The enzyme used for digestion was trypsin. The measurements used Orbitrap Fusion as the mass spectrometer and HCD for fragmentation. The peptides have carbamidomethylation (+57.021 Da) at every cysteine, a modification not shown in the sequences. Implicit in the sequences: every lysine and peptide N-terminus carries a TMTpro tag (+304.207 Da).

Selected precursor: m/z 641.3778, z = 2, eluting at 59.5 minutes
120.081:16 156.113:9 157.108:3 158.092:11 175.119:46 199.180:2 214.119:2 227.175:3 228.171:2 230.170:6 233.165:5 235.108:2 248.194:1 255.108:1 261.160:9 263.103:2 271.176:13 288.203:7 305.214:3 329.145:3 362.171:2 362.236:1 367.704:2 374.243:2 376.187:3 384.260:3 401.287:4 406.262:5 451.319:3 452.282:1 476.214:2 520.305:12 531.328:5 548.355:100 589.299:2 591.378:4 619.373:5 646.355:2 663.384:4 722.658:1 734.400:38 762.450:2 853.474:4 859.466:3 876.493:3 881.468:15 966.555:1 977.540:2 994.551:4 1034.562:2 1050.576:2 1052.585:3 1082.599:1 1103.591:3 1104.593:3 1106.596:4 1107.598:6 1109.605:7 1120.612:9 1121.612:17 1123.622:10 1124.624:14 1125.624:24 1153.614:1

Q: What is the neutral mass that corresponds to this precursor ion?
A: The m/z less the proton mass (1.00728), all multiplied by 2, is 1280.741 Da.

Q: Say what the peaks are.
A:
imm(F): 120.081
y1-H2O: 157.108
y1-NH3: 158.092
y1: 175.119
LL-CO internal: 199.180
NV internal: 214.119
LL internal: 227.175
FL-CO internal: 233.165
DF-CO internal: 235.108
FL internal: 261.160
DF internal: 263.103
y2-NH3: 271.176
y2: 288.203
intact tag: 305.214
NVD internal: 329.145
VDF internal: 362.171
FLL internal: 374.243
DFL internal: 376.187
y3-NH3: 384.260
y3: 401.287
b1: 406.262
NVDF internal: 476.214
b2: 520.305
y4-NH3: 531.328
y4: 548.355
a3: 591.378
b3: 619.373
y5-NH3: 646.355
y5: 663.384
b4: 734.400
y6: 762.450
a5: 853.474
y7-NH3: 859.466
y7: 876.493
b5: 881.468
a6: 966.555
b6: 994.551

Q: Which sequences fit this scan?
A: TNVDFLLR
How sure: 99%